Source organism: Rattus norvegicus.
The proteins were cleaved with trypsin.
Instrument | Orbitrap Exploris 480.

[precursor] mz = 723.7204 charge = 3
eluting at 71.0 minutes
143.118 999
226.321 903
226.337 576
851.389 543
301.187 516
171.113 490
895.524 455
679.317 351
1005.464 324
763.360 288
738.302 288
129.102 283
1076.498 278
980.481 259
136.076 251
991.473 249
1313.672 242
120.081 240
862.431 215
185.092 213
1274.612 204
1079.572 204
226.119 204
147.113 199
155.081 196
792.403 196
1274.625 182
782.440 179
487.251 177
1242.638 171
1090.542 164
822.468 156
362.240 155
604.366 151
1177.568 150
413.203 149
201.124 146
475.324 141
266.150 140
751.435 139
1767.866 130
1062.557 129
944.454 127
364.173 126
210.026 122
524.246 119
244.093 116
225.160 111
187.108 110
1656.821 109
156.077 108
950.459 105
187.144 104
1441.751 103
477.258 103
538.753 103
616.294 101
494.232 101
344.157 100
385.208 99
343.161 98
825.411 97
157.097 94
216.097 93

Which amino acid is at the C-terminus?
Residue: lysine (K).

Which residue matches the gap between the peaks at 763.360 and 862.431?
The interval measures 99.071 and matches valine (V), residue mass 99.068.

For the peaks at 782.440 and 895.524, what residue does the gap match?
The gap comes to 113.084. The residue that fits is leucine or isoleucine (L/I), residue mass 113.084.

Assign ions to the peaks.
301.187 (y3), 895.524 (b9), 763.360 (y7), 129.102 (y1-H2O), 991.473 (y9), 120.081 (imm(F)), 862.431 (y8), 147.113 (y1), 1274.625 (y12), 782.440 (b8), 487.251 (y5), 1090.542 (y10), 1177.568 (y11), 413.203 (y4-NH3), 187.108 (y2-NH3), 616.294 (y6)

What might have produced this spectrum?
APIKVGDTIPSVEVFEGEPGK
Confidence in the match: near certain